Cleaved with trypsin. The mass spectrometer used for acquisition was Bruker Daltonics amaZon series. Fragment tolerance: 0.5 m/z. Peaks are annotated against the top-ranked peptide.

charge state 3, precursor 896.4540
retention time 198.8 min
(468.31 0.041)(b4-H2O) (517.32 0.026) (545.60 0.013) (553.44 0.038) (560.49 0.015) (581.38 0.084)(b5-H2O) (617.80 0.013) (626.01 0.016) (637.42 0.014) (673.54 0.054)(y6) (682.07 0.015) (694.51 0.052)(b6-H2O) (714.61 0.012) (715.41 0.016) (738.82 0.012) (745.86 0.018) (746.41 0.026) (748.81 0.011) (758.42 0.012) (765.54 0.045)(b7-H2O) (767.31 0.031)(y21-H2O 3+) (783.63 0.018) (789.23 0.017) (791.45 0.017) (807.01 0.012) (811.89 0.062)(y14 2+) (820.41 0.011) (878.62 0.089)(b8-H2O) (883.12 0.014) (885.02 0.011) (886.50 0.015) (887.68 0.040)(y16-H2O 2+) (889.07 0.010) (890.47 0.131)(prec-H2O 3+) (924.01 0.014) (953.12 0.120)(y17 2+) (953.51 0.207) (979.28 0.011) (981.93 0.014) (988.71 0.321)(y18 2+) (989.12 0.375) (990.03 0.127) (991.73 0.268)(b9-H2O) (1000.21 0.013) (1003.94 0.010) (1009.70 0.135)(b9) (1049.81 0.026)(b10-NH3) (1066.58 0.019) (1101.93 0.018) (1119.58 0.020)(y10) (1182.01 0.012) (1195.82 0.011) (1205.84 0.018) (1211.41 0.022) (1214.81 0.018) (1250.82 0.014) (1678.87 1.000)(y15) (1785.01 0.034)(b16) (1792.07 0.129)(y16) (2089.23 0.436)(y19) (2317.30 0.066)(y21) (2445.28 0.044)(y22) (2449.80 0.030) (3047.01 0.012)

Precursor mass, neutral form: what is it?
Neutral mass = 3 × (m/z − 1.00728) = 2686.340 Da.

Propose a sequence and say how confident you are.
- ELQDIIAILGMEELSEDDKLTVGR (0.99)

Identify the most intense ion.
The ion observed at m/z 1678.87 is y15. It represents the last 15 residues (GMEELSEDDKLTVGR), charge 1+.

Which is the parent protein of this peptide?
ATP synthase subunit beta (atpD, A0A975B4D3), residues 378 to 401.

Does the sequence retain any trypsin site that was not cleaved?
The missed-cleavage count is 1, with no cut after K19.